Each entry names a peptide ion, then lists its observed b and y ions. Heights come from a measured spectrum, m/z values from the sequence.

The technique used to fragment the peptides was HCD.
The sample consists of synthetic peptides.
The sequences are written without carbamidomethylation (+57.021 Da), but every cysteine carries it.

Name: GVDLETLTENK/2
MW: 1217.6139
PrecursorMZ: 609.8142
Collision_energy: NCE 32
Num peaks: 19
147.113 6 y1
157.097 64 b2
261.156 39 y2
272.124 100 b3
302.669 1 y5^2
385.208 8 b4
390.198 16 y3
417.714 1 y7^2
491.246 44 y4
514.251 4 b5
604.330 18 y5
615.298 2 b6
705.378 49 y6
728.383 1 b7
829.430 1 b8
834.420 43 y7
947.504 15 y8
1062.531 34 y9
1072.516 1 b10

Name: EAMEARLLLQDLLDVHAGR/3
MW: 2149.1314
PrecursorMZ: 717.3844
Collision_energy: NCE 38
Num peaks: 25
175.119 87 y1
201.087 20 b2
220.622 22 y4^2
232.140 10 y2
270.156 12 y5^2
303.178 32 y3
327.670 10 y6^2
332.127 4 b3
384.212 13 y7^2
440.236 52 y4
539.305 88 y5
654.332 100 y6
688.308 9 b6
767.416 71 y7
801.392 16 b7
845.492 17 y15^2
880.500 30 y8
910.013 12 y16^2
914.476 31 b8
975.533 26 y17^2
995.527 32 y9
1027.560 99 b9
1123.585 10 y10
1236.670 5 y11
1270.646 39 b11

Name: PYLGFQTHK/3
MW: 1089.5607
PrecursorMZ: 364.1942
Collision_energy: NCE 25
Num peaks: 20
142.589 1 y2^2
147.113 18 y1
193.113 4 y3^2
257.143 3 y4^2
261.123 51 b2
284.172 29 y2
330.677 15 y5^2
359.188 41 y6^2
374.207 26 b3
385.219 72 y3
415.730 65 y7^2
431.229 100 b4
472.735 2 b8^2
497.261 61 y8^2
513.278 32 y4
578.297 20 b5
660.346 12 y5
706.356 2 b6
717.368 91 y6
830.452 13 y7

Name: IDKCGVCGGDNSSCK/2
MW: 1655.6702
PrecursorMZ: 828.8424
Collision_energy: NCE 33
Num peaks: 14
307.143 33 y2
394.175 29 y3
481.208 20 y4
517.244 56 b4
595.250 47 y5
673.334 19 b6
714.787 96 y13^2
767.299 24 y7
772.300 61 y14^2
824.320 71 y8
984.351 100 y9
1083.419 24 y10
1140.441 76 y11
1300.471 83 y12

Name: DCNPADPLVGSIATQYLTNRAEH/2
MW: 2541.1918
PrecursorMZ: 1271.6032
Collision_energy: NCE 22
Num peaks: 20
156.077 4 y1
276.065 2 b2
390.108 5 b3
558.198 2 b5
626.300 3 y5
673.225 28 b6
727.348 4 y6
840.432 3 y7
883.361 3 b8
935.495 100 y17^2
982.430 12 b9
993.008 6 y18^2
1003.496 2 y8
1077.053 15 y20^2
1134.074 6 y21^2
1194.068 7 b22^2
1214.090 17 y22^2
1239.567 2 b12
1303.639 3 y11
1560.776 3 y14

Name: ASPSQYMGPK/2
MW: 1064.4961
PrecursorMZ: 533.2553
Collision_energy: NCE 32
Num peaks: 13
147.113 10 y1
159.076 14 b2
244.166 6 y2
256.129 1 b3
301.187 14 y3
432.228 7 y4
454.221 100 y8^2
497.737 6 y9^2
595.291 11 y5
723.349 11 y6
810.381 35 y7
907.434 27 y8
994.466 1 y9

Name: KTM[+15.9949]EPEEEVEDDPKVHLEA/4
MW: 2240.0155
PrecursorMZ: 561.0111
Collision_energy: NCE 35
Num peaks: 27
219.098 7 y2
230.150 6 b2
253.618 5 b4^2
302.144 7 b5^2
332.182 9 y3
366.665 4 b6^2
377.185 19 b3
397.232 91 y7^2
431.187 3 b7^2
454.745 6 y8^2
469.241 19 y4
506.228 100 b4
512.259 12 y9^2
576.780 31 y10^2
579.272 3 y15^3
603.281 11 b5
626.314 31 y11^2
637.288 16 b16^3
690.836 10 y12^2
732.323 35 b6
755.357 7 y13^2
793.457 39 y7
861.366 13 b7
908.484 3 y8
990.408 8 b8
1023.511 8 y9
1152.553 6 y10

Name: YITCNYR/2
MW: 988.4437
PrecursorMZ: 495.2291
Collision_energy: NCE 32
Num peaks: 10
175.119 6 y1
277.155 7 b2
306.632 1 y4^2
338.182 2 y2
357.155 3 y5^2
378.202 1 b3
452.225 7 y3
612.256 15 y4
713.304 100 y5
826.388 11 y6

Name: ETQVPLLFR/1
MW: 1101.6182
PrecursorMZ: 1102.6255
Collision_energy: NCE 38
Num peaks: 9
175.119 100 y1
322.187 17 y2
359.156 67 b3
435.271 9 y3
458.225 29 b4
555.277 14 b5
645.408 48 y5
744.477 9 y6
973.583 23 y8

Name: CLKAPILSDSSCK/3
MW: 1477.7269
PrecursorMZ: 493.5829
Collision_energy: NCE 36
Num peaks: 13
147.113 38 y1
274.122 27 b2
285.657 48 b5^2
307.143 66 y2
394.175 20 y3
402.217 24 b3
473.254 78 b4
481.208 63 y4
570.307 28 b5
596.234 30 y5
683.266 100 y6
683.391 48 b6
796.351 35 y7

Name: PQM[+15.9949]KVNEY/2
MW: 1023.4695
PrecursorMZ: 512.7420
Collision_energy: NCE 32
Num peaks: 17
182.081 100 y1
226.119 88 b2
300.662 7 b5^2
311.124 8 y2
357.684 13 b6^2
373.154 64 b3
400.186 6 y6^2
422.205 29 b7^2
425.167 14 y3
464.216 8 y7^2
501.249 29 b4
600.317 78 b5
652.330 28 y5
714.360 25 b6
799.365 43 y6
843.403 11 b7
927.424 25 y7

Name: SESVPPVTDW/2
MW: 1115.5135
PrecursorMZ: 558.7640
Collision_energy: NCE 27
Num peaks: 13
205.097 63 y1
217.082 28 b2
304.114 17 b3
320.124 21 y2
403.182 5 b4
421.172 10 y3
500.235 3 b5
597.288 5 b6
617.293 14 y5
696.356 16 b7
714.346 100 y6
797.404 5 b8
900.446 3 y8

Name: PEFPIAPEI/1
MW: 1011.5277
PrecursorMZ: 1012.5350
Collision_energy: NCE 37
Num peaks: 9
227.103 100 b2
261.145 3 y2
358.197 31 y3
374.171 41 b3
429.234 11 y4
471.224 12 b4
584.308 3 b5
639.371 1 y6
655.345 3 b6

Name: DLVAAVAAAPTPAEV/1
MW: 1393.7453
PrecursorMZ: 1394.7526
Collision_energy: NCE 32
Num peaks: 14
229.118 16 b2
247.129 8 y2
318.166 3 y3
328.187 12 b3
399.224 24 b4
415.219 100 y4
470.261 56 b5
516.266 9 y5
569.329 23 b6
613.319 33 y6
640.366 32 b7
684.356 17 y7
711.404 14 b8
782.441 4 b9